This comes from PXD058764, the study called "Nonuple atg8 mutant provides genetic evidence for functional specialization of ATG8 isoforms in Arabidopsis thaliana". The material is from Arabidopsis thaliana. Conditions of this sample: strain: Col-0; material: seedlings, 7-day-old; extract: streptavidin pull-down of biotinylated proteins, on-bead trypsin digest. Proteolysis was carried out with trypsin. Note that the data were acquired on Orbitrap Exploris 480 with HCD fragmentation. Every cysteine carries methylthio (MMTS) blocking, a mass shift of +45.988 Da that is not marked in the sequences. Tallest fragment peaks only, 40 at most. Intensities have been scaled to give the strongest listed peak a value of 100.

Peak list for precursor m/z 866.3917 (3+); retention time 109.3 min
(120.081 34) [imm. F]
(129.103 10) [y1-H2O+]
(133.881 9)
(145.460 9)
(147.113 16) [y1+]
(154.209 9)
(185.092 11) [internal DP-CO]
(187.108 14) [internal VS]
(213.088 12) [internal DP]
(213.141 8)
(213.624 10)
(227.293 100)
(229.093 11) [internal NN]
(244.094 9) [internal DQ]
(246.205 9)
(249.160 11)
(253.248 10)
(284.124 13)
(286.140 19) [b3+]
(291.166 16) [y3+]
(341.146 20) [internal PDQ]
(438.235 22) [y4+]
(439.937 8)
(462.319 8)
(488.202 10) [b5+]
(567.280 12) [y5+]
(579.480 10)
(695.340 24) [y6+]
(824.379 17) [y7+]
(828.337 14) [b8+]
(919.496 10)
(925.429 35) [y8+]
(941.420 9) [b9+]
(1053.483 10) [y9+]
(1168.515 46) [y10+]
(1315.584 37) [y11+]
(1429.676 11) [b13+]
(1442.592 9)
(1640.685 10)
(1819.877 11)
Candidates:
  ADVSDPDQINNLFDQTEQEFGSK (firm, 99%)
Monoisotopic mass: 2596.1565 Da | Error: -1.3 ppm | Measured neutral mass: 2596.153 Da | Order not fixed by the main ion series: A1-V3, S4-D5, P6-Q8, N10-L12, G21-S22